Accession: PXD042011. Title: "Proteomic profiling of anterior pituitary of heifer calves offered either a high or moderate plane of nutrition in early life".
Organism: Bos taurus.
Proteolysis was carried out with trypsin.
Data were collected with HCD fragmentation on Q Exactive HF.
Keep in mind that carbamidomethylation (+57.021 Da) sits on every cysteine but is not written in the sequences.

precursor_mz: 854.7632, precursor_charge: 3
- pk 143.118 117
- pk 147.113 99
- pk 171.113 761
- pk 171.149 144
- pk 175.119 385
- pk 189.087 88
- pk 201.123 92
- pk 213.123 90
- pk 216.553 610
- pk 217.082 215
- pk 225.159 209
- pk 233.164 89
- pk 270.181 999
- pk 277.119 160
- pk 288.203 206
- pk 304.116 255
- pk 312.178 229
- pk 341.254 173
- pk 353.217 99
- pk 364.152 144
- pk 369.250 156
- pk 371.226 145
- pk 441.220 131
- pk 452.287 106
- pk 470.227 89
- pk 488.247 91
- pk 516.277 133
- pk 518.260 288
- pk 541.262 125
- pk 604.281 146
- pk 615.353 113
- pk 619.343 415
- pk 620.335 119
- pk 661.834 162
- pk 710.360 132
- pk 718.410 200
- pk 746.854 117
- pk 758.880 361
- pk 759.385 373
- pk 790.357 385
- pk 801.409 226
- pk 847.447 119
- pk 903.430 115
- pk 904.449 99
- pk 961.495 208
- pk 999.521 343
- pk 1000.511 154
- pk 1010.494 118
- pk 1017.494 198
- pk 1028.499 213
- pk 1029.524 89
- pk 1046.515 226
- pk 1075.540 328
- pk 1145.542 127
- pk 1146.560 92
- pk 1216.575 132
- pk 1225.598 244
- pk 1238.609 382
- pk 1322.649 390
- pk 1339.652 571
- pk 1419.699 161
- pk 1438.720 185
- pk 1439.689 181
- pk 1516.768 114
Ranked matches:
- LFGSTPATEAAPPPPEPTPAAEASQK (90%)
Chemical formula: C114H176N28O39 | Share of listed intensity explained: 28% | Bond coverage: 8 of 25 | Protein: Rab-like protein 6 (RABL6, Q08DA0) | Protein positions: 353-378 | Protein's organism: Bos taurus | Precursor neutral mass: 2561.268 Da | Stretches of unproven order: L1-E9, P15-E16, P17-T18, P19-Q25
Fragment matches: 147.113 is y1; 233.164 is a2; 470.227 is internal PATEA; 488.247 is b5-18; 518.260 is internal PPPPE; 541.262 is internal PATEAA; 661.834 is y13^2+; 710.360 is y14^2+; 758.880 is y15^2+; 759.385 is y15^2+ isotope; 801.409 is y8; 904.449 is b9; 999.521 is y10; 1028.499 is b11-18; 1046.515 is b11; 1216.575 is y25-17^2+; 1225.598 is y12; 1322.649 is y13; 1419.699 is y14; 1516.768 is y15
Apparently also in the isolation window: VAVVTYNNEVTTEIR, charge 2, m/z 854.45; its peaks: 171.113 is b2; 175.119 is y1; 270.181 is b3; 288.203 is y2; 369.250 is b4; 619.343 is y5; 718.410 is y6; 847.447 is y7; 961.495 is y8; 1075.540 is y9; 1238.609 is y10; 1339.652 is y11; 1438.720 is y12